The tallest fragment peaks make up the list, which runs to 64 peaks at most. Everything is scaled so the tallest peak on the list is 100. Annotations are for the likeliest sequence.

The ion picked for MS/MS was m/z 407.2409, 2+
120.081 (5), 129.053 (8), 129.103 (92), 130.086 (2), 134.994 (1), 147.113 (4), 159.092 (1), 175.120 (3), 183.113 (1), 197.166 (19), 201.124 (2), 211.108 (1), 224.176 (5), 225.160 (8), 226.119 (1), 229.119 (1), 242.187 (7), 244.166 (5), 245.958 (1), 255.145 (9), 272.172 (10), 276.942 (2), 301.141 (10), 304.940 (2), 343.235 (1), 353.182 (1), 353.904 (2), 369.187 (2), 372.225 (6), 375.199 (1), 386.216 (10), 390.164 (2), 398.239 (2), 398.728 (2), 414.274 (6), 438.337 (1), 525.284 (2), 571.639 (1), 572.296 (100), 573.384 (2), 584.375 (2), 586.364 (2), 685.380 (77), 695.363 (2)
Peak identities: 572.296 (y4) | 685.380 (y5) | 386.216 (y3) | 272.172 (y2) | 255.145 (y2-NH3) | 225.160 (b2-NH3) | 242.187 (b2) | 224.176 (b2-H2O) | 175.120 (y1) | 398.239 (p-H2O^2) | 369.187 (y3-NH3) | 398.728 (p-NH3^2) | 525.284 (b4-NH3) | 159.092 (imm. W)
ID: KLWNPR (0.99)
Modified residues: none | Theoretical neutral mass: 812.4657 Da | Precursor error: +1.9 ppm | Bonds covered: 5 of 5 | Organism: Homo sapiens | Observed mass: 812.467 Da | Order not shown by the fragments: none

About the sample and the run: Organism(s): Homo sapiens. Proteins were digested with trypsin. Fragmentation: HCD.